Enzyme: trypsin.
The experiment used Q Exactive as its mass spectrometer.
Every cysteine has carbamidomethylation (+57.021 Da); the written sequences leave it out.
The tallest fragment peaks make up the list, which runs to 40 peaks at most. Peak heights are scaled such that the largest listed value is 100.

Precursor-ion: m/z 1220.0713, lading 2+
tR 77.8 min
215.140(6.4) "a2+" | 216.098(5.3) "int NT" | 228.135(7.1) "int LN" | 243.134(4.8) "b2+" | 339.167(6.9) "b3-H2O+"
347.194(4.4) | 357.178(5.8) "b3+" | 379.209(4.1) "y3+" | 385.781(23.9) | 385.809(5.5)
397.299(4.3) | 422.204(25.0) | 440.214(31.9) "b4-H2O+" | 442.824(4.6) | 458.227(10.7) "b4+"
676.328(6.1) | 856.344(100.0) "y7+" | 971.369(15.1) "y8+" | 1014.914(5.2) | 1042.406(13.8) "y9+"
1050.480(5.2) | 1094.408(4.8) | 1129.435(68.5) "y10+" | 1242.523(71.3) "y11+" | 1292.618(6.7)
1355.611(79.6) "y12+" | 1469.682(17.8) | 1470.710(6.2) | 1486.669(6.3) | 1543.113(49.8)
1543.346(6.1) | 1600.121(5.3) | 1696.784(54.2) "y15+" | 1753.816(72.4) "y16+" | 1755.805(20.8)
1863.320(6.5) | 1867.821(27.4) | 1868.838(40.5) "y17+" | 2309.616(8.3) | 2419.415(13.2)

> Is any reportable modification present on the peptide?
No, nothing to report.

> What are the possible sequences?
ELNTIDGPMIIISADGMCEFGR, confident, 99%